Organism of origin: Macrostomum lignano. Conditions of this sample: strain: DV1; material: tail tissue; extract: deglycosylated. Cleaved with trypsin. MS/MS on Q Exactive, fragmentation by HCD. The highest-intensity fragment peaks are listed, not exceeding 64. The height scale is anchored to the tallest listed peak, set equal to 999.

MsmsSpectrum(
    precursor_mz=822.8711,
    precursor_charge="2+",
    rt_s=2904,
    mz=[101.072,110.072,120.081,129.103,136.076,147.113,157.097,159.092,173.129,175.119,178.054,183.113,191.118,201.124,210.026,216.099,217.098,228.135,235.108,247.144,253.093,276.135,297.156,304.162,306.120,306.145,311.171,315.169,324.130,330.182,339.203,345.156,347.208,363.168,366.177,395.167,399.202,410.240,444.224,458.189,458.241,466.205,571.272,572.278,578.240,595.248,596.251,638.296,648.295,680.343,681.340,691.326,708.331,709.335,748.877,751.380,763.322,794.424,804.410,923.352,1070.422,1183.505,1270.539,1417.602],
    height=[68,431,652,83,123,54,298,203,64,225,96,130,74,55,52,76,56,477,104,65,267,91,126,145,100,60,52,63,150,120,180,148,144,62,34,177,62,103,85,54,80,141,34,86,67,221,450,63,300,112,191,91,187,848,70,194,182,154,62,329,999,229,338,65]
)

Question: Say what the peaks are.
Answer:
1070.422: y8
120.081: imm. F
228.135: b3
1270.539: y10
923.352: y7
648.295: y5
157.097: b2
1183.505: y9
175.119: y1
763.322: y6
304.162: y2
276.135: internal GAF
444.224: b5-H2O
129.103: a2
101.072: imm. Q
1417.602: y11
363.168: internal GAFS
306.145: internal AFS

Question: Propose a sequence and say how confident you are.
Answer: VGAFSIFC(+57.02)DSQEER
Conf.: high

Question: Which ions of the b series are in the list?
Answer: b2 and b3.

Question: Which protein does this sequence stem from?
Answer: Aspartate aminotransferase (BOX15_Mlig003462g3, A0A267DMS9), residues 283 to 296; number of other genes with the same peptide: 3.

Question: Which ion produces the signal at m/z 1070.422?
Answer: For m/z 1070.422, the assignment is y8: the last 8 residues (FCDSQEER), charge 1+.